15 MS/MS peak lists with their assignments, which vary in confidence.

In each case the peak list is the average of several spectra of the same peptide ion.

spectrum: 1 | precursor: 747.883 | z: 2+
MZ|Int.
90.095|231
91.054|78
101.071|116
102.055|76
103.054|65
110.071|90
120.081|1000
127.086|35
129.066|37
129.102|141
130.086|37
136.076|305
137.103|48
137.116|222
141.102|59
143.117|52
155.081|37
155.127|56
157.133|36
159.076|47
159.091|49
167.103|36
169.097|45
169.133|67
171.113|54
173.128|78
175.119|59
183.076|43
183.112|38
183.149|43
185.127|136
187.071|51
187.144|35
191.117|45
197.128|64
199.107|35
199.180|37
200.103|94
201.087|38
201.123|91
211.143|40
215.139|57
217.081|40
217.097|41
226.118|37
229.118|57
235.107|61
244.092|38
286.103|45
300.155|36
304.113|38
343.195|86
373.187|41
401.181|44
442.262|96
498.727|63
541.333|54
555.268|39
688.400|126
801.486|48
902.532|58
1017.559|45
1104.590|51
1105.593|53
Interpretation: QAAFSDTIFVVGTR(-17.03) - 0.60
Fragment assignments:
101.071 a1
120.081 Imm-F
183.076 b2-NH3
200.103 b2
286.103 internal-SDT-H2O
304.113 internal-SDT
401.181 b4-NH3

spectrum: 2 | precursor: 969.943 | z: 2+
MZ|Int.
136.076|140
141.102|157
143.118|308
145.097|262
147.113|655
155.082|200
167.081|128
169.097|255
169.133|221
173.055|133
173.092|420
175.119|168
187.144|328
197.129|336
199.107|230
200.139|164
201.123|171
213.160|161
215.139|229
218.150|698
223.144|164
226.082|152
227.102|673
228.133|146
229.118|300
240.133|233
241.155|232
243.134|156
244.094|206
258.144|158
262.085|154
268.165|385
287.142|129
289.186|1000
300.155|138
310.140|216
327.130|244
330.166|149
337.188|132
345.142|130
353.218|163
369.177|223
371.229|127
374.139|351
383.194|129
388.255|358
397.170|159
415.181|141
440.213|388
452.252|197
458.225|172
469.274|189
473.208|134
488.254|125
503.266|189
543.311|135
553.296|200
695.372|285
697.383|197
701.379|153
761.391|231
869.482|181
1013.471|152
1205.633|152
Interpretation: ATIDGLE(+31.99)NMNSPEM(+15.99)VAAK - 0.65; else ATIDGLE(+31.99)NM(+15.99)NSPEMVAAK - 0.20
Species: Escherichia coli
Fragment assignments for the first candidate:
145.097 a2
147.113 y1
155.082 b2-H2O
173.092 b2
200.139 y2-H2O
201.123 y2-NH3
218.150 y2
268.165 b3-H2O
289.186 y3
330.166 internal-TID
371.229 y4-NH3
374.139 internal-PEM(+15.99)
383.194 b4-H2O
388.255 y4
440.213 b5-H2O
458.225 b5
473.208 internal-PEM(+15.99)V
553.296 b6-H2O
697.383 y7-CH4SO
761.391 y7

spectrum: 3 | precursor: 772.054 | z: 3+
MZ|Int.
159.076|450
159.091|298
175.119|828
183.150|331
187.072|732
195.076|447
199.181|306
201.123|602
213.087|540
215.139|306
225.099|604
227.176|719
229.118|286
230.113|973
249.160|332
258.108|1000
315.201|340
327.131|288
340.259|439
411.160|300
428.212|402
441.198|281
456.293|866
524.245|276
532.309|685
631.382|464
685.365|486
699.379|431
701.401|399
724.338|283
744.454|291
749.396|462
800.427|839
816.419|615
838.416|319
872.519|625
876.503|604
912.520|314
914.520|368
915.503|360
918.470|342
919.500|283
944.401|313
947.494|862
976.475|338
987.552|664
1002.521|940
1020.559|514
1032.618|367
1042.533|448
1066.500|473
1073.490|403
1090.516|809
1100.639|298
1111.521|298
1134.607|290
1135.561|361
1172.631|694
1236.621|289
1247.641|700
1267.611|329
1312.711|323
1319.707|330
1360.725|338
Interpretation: TQGETLWHISNVF(+0.98)TNEPALR - 0.90
Bond coverage: 6 of 19 | Species: Escherichia coli | Stretches of unproven order: T1-Q2, G3-N11, V12-F13, N15-E16, P17-L19
Fragment assignments:
159.091 Imm-W
175.119 y1
213.087 b2-NH3
230.113 b2
456.293 y4
699.379 y6
800.427 y7
1135.561 b10-H2O
1267.611 b11

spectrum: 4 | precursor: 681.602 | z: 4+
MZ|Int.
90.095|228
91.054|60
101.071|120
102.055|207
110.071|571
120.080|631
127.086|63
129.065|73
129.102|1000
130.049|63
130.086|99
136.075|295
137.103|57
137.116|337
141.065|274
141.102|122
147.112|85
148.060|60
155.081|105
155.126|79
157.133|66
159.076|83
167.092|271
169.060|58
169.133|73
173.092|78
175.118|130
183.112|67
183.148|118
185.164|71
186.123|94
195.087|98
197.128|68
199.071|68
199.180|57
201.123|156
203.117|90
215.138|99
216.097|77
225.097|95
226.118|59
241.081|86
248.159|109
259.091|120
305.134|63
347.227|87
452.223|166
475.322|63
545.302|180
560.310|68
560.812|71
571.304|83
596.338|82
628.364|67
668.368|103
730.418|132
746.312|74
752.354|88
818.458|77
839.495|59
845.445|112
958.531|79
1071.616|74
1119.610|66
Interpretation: KVLESAIANAEH(+57.02)NDGADIDDLKVTK - 0.30; else K(+57.02)VLESAIANAEHNDGADIDDLKVTK - 0.25; else KVLESAIANAEHNDGAD(+57.02)IDDLKVTK - 0.05; else KVLE(+57.02)SAIANAEHNDGADIDDLKVTK - 0.05
Fragment assignments for the first candidate:
102.055 Imm-E
110.071 Imm-H
129.102 y1-H2O
130.086 y1-NH3
147.112 y1
248.159 y2
347.227 y3
475.322 y4
628.364 b6
818.458 y7

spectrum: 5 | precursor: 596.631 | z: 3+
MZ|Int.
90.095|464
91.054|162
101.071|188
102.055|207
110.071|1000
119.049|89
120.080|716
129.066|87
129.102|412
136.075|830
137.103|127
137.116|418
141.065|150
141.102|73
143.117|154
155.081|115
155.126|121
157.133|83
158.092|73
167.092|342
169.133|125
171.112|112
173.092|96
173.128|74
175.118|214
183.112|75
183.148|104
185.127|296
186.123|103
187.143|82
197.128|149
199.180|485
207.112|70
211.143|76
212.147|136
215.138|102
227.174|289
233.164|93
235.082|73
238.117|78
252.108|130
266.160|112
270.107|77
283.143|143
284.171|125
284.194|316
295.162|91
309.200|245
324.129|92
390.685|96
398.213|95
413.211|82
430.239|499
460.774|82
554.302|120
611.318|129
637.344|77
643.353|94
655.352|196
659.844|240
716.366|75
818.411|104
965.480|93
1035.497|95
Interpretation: (+71.04)-AGLGMMDGVLENVPSAR - 0.90
Bond coverage: 4 of 16 | Species: Escherichia coli | Stretches of unproven order: A1-E11, N12-V13, S15-A16
Fragment assignments:
102.055 Imm-E
158.092 y1-NH3
167.092 y3++
175.118 y1
207.112 y4-NH3++
413.211 y4-NH3
430.239 y4
643.353 y6

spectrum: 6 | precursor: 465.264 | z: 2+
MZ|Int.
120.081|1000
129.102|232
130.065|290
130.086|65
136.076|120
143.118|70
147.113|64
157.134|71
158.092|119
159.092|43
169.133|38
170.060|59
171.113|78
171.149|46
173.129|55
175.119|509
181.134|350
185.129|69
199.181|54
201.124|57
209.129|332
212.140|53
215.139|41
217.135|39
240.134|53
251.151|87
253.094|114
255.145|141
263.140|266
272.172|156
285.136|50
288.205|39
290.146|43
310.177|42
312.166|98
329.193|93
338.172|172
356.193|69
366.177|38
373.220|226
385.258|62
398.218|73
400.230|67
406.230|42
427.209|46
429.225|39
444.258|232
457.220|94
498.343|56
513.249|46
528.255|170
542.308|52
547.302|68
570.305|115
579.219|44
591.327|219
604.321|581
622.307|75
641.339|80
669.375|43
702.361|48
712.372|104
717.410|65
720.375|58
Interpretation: (+27.99)-ALIGFAGPR - 0.99
Bond coverage: 7 of 8 | Species: Escherichia coli | Stretches of unproven order: A1-L2
Fragment assignments:
120.081 Imm-F
158.092 y1-NH3
175.119 y1
185.129 a2
255.145 y2-NH3
272.172 y2
312.166 y3-NH3
329.193 y3
400.230 y4
547.302 y5
604.321 y6
717.410 y7

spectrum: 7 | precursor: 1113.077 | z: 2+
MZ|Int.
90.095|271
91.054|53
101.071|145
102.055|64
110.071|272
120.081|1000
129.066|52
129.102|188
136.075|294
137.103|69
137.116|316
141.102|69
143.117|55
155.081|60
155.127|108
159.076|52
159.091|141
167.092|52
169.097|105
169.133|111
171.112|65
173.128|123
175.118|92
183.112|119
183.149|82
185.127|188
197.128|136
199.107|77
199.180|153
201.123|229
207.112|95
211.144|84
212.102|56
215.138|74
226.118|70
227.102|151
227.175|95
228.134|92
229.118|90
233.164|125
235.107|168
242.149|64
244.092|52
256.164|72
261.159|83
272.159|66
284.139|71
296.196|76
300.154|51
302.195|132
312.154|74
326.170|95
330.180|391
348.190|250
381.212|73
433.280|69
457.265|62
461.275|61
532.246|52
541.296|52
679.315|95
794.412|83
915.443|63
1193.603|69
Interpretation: ISFLIDADGK(+8.01)IEHVFDDFK(+8.01) - 0.90
Bond coverage: 8 of 18 | Species: Escherichia coli | Stretches of unproven order: I1-S2, I5-E12, H13-V14
Fragment assignments:
102.055 Imm-E
110.071 Imm-H
120.081 Imm-F
137.116 y1-H2O
155.127 y1
173.128 a2
183.112 b2-H2O
201.123 b2
244.092 internal-ADG
300.154 internal-IDA
302.195 y2
330.180 b3-H2O
348.190 b3
433.280 a4
461.275 b4
532.246 y4
679.315 y5
915.443 y7

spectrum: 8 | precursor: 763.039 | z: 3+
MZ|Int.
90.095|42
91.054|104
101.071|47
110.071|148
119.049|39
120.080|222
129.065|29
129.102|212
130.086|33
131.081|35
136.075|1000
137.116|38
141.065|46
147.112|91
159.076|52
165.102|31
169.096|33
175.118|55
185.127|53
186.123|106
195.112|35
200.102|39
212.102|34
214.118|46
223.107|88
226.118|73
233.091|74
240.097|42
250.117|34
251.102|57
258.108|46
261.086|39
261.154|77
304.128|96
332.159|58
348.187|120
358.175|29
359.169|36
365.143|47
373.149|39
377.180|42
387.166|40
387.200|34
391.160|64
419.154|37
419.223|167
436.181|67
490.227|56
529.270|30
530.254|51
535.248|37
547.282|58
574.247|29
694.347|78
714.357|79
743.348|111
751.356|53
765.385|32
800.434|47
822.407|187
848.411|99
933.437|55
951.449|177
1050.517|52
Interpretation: MTK(+8.01)NYRASYNVEGAFQASNK - 0.99
Bond coverage: 11 of 19 | Species: Escherichia coli | Stretches of unproven order: M1-R6, A7-N10
Fragment assignments:
101.071 Imm-Q
120.080 Imm-F
129.065 internal-GA
129.102 y1-H2O
130.086 y1-NH3
131.081 y2++
136.075 Imm-Y
141.065 internal-AS-H2O
147.112 y1
159.076 internal-AS
186.123 internal-NV-CO
200.102 internal-QA
214.118 internal-NV
223.107 internal-SY-CO
233.091 internal-SY-H2O
240.097 internal-EGA-H2O
251.102 internal-SY
258.108 internal-EGA
261.154 y2
348.187 y3
365.143 internal-SYN
377.180 internal-YNV
419.223 y4
436.181 internal-ASYN
529.270 y5-H2O
530.254 y5-NH3
547.282 y5
694.347 y6
743.348 y14++
765.385 y7
822.407 y8
933.437 y9-H2O
951.449 y9
1050.517 y10

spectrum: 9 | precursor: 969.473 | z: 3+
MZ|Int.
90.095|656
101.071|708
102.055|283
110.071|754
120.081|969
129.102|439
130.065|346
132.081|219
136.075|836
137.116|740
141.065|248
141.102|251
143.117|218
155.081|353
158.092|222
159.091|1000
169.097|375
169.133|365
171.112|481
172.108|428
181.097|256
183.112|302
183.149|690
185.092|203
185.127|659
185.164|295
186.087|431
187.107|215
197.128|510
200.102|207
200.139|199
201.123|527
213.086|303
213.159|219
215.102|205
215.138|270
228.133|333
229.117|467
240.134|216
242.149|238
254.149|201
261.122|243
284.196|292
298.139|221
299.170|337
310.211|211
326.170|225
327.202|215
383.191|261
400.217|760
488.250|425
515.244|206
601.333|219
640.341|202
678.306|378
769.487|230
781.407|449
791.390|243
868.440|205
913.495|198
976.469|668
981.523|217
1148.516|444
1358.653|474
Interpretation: VALFSTGDELQLPGQPLGDGQIYDTN(+0.98)R(+0.98) - 0.15; else VALFSTGDELQLPGQPLGDGQ(+0.98)IYDTNR(+0.98) - 0.10; else VALFSTGDELQLPGQ(+0.98)PLGDGQIYDTNR(+0.98) - 0.10; else VALFSTGDELQ(+0.98)LPGQPLGDGQIYDTNR(+0.98) - 0.05
Fragment assignments for the first candidate:
101.071 Imm-Q
102.055 Imm-E
120.081 Imm-F
136.075 Imm-Y
143.117 a2
158.092 y1-H2O
171.112 b2
284.196 b3
601.333 b6-H2O
791.390 b8

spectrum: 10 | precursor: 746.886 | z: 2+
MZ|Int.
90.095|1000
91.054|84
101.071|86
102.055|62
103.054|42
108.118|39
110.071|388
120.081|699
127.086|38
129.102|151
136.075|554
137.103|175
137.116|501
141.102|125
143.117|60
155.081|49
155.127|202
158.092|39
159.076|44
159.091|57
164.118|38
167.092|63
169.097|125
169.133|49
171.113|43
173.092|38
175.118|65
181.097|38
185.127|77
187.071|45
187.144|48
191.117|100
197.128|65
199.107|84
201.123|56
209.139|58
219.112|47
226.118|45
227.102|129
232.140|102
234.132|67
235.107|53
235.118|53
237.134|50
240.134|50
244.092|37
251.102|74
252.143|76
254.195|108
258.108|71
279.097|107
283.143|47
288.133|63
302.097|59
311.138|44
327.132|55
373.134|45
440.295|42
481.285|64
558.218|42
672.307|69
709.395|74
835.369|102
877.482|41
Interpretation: K(+8.01)DDAAYYFASVVK(+8.01) - 0.99
Bond coverage: 6 of 12 | Species: Escherichia coli | Stretches of unproven order: K1-D2, D3-Y6, F8-A9, S10-V11
Fragment assignments:
120.081 Imm-F
136.075 Imm-Y
137.116 y1-H2O
155.127 y1
234.132 b2-H2O
235.118 b2-NH3
252.143 b2
254.195 y2
258.108 internal-DAA
302.097 internal-DDA
373.134 internal-DDAA
440.295 y4
672.307 b6
835.369 b7

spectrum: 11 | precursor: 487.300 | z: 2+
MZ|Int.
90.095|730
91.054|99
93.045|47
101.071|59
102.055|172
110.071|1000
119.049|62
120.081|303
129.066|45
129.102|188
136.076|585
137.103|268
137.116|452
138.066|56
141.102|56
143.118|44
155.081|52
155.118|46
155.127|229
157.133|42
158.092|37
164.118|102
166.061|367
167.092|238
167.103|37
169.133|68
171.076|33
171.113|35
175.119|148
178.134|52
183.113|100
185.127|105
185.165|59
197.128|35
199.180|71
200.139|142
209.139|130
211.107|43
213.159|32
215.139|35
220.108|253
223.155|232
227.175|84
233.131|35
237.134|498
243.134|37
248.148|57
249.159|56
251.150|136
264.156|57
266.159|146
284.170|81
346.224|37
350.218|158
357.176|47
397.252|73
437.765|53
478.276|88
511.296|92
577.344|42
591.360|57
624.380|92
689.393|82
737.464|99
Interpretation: VHIINLEK(+8.01) - 0.99
Bond coverage: 7 of 7 | Species: Escherichia coli | Stretches of unproven order: none
Fragment assignments:
102.055 Imm-E
110.071 Imm-H
137.116 y1-H2O
155.127 y1
209.139 a2
237.134 b2
266.159 y2-H2O
284.170 y2
350.218 b3
357.176 internal-NLE
397.252 y3
437.765 y7++
478.276 internal-HIIN
511.296 y4
577.344 b5
624.380 y5
737.464 y6

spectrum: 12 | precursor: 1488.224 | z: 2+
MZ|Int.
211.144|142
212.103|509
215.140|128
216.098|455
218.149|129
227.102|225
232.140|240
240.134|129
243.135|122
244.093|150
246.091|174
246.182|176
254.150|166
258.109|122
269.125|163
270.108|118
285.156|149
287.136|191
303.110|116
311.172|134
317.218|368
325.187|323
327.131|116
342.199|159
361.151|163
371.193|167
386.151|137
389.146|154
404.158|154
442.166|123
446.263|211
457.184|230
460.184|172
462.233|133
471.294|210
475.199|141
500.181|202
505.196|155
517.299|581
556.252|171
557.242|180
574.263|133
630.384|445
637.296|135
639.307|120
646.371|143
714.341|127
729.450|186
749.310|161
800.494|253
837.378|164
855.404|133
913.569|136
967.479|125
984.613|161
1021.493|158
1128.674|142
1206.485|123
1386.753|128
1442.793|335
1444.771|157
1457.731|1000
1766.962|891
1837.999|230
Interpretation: MNTAVGDEGGY(+43.01)APNLGSNAEALAVIAEAVK - 0.85
Bond coverage: 14 of 29 | Species: Escherichia coli | Stretches of unproven order: M1-N2, T3-G6, D7-Y11, P13-L15, G16-E20, V29-K30
Fragment assignments:
244.093 internal-EGG
246.091 b2
246.182 y2
269.125 internal-NTA-H2O
285.156 internal-NLG
287.136 internal-NTA
317.218 y3
325.187 internal-PNL
371.193 internal-AEAV
446.263 y4
517.299 y5
556.252 b6-H2O
557.242 b6-NH3
574.263 b6
630.384 y6
729.450 y7
800.494 y8
913.569 y9
984.613 y10
1442.793 y15
1766.962 y18
1837.999 y19

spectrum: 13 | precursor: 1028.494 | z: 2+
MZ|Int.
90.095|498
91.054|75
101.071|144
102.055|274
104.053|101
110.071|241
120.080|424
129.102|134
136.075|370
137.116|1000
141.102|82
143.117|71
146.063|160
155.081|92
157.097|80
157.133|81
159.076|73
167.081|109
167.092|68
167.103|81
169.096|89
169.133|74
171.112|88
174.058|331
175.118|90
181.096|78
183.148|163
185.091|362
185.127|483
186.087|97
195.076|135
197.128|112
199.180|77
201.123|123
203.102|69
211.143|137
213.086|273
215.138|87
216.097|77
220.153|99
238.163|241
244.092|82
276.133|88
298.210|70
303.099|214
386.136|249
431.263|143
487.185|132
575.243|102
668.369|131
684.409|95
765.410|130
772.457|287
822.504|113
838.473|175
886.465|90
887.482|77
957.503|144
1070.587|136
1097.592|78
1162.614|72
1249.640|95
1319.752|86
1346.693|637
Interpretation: METT(+43.01)K(+43.01)PSFQDVLEFVR(+43.01) - 0.40; else (+43.01)-METT(+43.01)KPSFQDVLEFVR(+43.01) - 0.20; else ETEYAEVLERNFERDR - 0.15
Fragment assignments for the first candidate:
101.071 Imm-Q
102.055 Imm-E
104.053 Imm-M
120.080 Imm-F

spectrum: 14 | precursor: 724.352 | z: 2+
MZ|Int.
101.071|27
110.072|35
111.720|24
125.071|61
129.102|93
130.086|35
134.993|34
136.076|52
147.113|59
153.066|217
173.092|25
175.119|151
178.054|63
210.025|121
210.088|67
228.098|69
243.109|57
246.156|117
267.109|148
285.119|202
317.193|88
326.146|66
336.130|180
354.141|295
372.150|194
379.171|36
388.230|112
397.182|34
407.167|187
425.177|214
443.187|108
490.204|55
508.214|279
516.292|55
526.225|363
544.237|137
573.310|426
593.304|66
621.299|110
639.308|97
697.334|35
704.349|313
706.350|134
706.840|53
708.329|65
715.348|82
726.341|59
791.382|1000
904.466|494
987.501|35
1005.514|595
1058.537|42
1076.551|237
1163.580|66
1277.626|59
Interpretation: (+42.01)-AGGGSATLSMGQAAAR - 0.99
Bond coverage: 14 of 15 | Species: Escherichia coli | Stretches of unproven order: A1-G2
Fragment assignments:
101.071 Imm-Q
153.066 b2-H2O
173.092 internal-AT
175.119 y1
210.088 b3-H2O
228.098 b3
246.156 y2
267.109 b4-H2O
285.119 b4
317.193 y3
354.141 b5-H2O
372.150 b5
388.230 y4
425.177 b6-H2O
443.187 b6
516.292 y5
526.225 b7-H2O
544.237 b7
573.310 y6
704.349 y7
715.348 prec-H2O++
726.341 b9-H2O
791.382 y8
904.466 y9
987.501 y10-H2O
1005.514 y10
1058.537 y11-H2O
1076.551 y11
1163.580 y12
1277.626 y14

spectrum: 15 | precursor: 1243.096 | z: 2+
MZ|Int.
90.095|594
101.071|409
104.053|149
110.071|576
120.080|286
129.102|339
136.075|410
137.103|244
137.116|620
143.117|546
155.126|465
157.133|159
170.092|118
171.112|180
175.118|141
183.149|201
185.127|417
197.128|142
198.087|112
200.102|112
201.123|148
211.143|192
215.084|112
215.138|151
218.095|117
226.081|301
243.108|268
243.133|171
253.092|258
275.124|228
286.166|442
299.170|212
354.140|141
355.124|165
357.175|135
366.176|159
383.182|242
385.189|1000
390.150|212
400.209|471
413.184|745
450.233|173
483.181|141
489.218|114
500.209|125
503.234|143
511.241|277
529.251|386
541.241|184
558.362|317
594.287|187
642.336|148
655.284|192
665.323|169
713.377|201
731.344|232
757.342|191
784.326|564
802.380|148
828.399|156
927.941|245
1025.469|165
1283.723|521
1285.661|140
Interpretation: C(-17.03)VGIQNEQLVHHDIIDAIENMK(-17.03) - 0.60
Fragment assignments:
101.071 Imm-Q
104.053 Imm-M
110.071 Imm-H
215.084 a3
594.287 b11-NH3++

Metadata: Taxonomy: Escherichia coli. Ions fragmented via HCD.